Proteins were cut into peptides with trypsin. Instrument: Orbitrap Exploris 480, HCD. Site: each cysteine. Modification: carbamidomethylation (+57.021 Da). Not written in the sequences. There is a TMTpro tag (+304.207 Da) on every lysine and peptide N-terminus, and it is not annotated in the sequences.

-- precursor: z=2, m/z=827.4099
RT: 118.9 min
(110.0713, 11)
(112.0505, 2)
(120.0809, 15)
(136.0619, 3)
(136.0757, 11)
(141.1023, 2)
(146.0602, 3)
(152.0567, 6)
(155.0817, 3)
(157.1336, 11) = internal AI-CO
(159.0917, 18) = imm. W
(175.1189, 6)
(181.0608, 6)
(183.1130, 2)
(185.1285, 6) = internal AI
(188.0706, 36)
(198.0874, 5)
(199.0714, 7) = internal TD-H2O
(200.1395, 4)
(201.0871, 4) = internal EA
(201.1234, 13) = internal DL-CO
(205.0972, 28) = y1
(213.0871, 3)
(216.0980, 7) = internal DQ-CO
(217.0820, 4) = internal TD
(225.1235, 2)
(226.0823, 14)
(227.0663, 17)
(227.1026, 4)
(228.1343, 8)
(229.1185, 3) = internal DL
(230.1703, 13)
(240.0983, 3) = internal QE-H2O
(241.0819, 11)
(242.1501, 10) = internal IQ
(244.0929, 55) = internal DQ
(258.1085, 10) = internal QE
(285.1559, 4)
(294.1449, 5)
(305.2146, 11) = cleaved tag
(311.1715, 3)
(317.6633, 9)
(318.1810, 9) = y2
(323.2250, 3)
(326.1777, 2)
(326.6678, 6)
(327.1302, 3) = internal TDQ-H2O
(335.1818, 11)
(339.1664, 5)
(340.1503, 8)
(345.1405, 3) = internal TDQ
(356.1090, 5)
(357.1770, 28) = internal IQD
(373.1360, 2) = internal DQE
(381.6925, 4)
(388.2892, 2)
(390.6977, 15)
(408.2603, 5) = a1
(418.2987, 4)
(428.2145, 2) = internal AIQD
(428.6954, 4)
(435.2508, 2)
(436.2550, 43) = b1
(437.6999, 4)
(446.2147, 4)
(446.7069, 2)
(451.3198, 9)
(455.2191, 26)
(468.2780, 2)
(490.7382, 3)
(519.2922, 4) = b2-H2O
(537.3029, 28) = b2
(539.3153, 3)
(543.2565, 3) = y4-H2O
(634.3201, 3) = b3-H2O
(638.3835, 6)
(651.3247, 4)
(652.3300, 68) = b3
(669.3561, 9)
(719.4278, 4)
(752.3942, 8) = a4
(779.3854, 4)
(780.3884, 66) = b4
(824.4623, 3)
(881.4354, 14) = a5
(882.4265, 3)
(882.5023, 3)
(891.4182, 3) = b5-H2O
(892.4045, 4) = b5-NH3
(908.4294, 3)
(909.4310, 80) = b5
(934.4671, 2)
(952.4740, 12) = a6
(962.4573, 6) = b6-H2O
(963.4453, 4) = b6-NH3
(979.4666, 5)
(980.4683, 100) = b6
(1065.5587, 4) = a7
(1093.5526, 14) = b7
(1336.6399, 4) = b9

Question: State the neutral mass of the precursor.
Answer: (m/z − 1.00728) × 2 = 1652.805 Da.

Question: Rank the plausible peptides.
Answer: MTDQEAIQDLW 0.99

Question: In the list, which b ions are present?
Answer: b1, b2, b3, b4, b5, b6, b7 and b9.